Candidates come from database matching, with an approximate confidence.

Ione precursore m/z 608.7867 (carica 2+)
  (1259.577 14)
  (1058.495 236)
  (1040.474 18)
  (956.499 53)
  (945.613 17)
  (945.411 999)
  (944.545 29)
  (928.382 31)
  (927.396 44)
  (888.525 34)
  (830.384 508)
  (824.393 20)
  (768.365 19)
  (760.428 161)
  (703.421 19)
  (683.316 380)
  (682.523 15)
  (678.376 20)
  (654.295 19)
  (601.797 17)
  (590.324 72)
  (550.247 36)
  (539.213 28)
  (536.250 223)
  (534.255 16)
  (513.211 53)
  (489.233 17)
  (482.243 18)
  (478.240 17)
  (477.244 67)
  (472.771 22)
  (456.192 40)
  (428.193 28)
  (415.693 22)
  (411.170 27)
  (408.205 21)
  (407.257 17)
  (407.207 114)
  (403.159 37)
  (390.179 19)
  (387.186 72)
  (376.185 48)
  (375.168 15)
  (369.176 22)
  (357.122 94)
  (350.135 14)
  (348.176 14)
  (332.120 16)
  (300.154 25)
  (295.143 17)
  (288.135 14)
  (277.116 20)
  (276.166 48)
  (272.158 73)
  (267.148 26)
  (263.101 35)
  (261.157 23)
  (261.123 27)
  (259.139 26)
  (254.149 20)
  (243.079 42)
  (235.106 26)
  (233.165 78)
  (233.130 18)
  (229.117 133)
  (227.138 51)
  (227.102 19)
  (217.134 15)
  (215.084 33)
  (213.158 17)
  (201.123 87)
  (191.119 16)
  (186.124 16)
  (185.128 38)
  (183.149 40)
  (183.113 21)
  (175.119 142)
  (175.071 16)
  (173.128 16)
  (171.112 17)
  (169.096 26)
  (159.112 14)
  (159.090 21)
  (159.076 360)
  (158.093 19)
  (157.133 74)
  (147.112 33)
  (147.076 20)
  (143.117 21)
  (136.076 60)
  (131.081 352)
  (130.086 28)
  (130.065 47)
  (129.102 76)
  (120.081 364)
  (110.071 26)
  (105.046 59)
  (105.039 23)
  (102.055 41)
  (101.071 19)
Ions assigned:
| m/z | ion |
|---|---|
| 102.055 | Imm-E |
| 120.081 | Imm-F |
| 131.081 | a2 |
| 157.133 | AI-CO internal |
| 158.093 | y1-NH3 |
| 159.076 | b2 |
| 175.119 | y1 |
| 185.128 | AI internal |
| 201.123 | ID-CO internal |
| 229.117 | ID internal |
| 235.106 | DF-CO internal |
| 254.149 | b3-H2O |
| 259.139 | y2-NH3 |
| 263.101 | DF internal |
| 267.148 | FF-CO internal |
| 272.158 | b3 |
| 276.166 | y2 |
| 277.116 | FE internal |
| 295.143 | FF internal |
| 300.154 | AID internal |
| 369.176 | b4-H2O |
| 376.185 | IDF internal |
| 387.186 | b4 |
| 390.179 | y3-NH3 |
| 407.207 | y3 |
| 415.693 | y6^2 |
| 534.255 | b5 |
| 536.250 | y4 |
| 539.213 | DFFE internal |
| 683.316 | y5 |
| 830.384 | y6 |
| 927.396 | y7-H2O |
| 928.382 | y7-NH3 |
| 945.411 | y7 |
| 1058.495 | y8 |
Rank 1: SAIDFFEMTR
Posterior probability: 0.99
Mods: none; Calculated monoisotopic mass: 1215.5594 Da; Share of listed intensity explained: 70%; Bond coverage: 8 of 9; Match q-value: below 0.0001
Apparently also in the isolation window: SSIFDAHAGIGLGDGFMK, 3+, precursor 608.30. Ions: y1 147.112, b2 175.071, y4 482.243, b5 550.247, y6 654.295, y8 824.393

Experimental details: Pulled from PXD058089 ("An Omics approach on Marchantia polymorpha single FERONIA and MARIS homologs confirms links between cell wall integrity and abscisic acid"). Origin (species): Marchantia polymorpha. Proteins were proteolysed with trypsin. Spectra were recorded on Q Exactive Plus using HCD fragmentation.